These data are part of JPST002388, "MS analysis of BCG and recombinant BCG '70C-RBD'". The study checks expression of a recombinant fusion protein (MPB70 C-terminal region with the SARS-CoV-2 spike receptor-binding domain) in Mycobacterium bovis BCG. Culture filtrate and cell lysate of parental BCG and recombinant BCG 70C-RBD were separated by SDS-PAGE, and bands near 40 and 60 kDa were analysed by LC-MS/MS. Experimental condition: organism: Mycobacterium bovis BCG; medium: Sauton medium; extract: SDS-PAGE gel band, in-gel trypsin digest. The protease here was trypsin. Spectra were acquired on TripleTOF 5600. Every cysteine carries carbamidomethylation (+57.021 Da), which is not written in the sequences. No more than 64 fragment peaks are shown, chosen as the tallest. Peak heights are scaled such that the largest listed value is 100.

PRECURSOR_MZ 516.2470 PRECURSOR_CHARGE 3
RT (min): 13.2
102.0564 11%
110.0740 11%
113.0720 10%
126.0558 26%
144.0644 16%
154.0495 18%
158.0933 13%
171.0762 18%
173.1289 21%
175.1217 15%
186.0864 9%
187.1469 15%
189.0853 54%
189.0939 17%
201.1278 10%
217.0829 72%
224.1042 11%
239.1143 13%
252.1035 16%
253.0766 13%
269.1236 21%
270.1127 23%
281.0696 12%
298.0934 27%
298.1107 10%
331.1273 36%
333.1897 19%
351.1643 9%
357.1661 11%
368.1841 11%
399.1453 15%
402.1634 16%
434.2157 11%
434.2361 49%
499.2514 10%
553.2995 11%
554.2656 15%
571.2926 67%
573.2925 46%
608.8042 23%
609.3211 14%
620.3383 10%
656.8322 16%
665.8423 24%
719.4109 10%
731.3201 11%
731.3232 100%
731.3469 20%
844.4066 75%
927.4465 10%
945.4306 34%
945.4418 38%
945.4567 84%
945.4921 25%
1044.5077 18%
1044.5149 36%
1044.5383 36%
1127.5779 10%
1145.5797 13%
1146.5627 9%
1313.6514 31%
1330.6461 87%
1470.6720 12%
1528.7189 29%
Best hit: SENATVTLCHTGTR (prob. 99%)
Modifications: only the fixed ones
Error: -0.9 ppm
Residues whose order the peaks leave open: S1-E2, G12-T13
Peak assignments:
102.0564: imm. E
110.0740: imm. H
158.0933: y1-NH3
173.1289: internal TV-CO
175.1217: y1
186.0864: internal NA
189.0853: a2
201.1278: internal TV
217.0829: b2
239.1143: internal HT
298.0934: internal CH
331.1273: b3
333.1897: y3
357.1661: y6-H2O++
399.1453: internal CHT
402.1634: b4
434.2361: y4
553.2995: y5-H2O
554.2656: y5-NH3
571.2926: y5
573.2925: y10++
608.8042: y11++
656.8322: y12-H2O++
665.8423: y12++
731.3232: y6
844.4066: y7
927.4465: y8-H2O
945.4567: y8
1044.5149: y9
1127.5779: y10-H2O
1145.5797: y10
1313.6514: y12-NH3
1330.6461: y12